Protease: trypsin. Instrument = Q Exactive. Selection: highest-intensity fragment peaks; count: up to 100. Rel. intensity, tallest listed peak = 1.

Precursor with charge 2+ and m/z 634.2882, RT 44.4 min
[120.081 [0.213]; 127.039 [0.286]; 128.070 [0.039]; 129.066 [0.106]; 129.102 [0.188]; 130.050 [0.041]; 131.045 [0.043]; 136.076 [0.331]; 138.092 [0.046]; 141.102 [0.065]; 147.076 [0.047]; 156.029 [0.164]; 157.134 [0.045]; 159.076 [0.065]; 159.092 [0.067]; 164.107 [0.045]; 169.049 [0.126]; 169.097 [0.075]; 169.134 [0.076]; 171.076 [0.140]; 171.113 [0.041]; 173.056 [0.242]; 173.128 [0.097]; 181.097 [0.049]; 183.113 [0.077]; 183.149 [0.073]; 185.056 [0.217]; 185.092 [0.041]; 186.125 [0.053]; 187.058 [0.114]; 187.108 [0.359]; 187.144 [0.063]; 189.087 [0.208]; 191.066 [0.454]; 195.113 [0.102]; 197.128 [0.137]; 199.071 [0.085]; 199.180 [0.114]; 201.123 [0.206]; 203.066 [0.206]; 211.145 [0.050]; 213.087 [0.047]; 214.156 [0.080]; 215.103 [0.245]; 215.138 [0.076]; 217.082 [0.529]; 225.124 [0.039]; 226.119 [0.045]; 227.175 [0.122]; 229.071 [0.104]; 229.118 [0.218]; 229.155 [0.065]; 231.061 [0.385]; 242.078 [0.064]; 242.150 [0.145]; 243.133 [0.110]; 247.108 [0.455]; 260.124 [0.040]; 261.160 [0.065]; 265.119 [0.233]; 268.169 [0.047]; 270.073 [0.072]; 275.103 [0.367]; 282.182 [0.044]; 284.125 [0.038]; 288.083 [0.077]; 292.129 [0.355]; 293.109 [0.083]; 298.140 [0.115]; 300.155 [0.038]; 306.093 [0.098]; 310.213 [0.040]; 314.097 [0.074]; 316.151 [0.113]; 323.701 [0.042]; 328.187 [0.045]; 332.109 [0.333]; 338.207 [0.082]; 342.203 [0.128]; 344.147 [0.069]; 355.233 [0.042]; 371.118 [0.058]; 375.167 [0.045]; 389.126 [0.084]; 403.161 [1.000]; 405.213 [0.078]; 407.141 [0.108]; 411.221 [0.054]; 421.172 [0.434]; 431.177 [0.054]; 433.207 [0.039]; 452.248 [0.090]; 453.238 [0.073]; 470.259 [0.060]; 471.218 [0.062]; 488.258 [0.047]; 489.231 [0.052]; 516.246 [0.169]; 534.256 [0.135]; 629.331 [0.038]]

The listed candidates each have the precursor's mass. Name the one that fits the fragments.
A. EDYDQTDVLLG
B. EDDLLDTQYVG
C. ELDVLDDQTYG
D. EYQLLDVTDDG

Result: D, EYQLLDVTDDG. Per candidate, the matched b and y ions number 0 for A, 0 for B, 1 for C and 5 for D.

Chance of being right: 99%
Peak annotations: immonium Y (136.08), y2-H2O (173.06), y2 (191.07), a2 (265.12), b2-H2O (275.10), y3-H2O (288.08), internal DVT-H2O (298.14), y3 (306.09), internal TDD-H2O (314.10), internal DVT (316.15), internal LDV (328.19), internal TDD (332.11), internal LLD (342.20), internal QLL (355.23), y4-H2O (389.13), b3-H2O (403.16), internal YQL (405.21), y4 (407.14), b3 (421.17), internal DVTD (431.18), internal QLLD (470.26), b4-H2O (516.25), b4 (534.26), b5-H2O (629.33)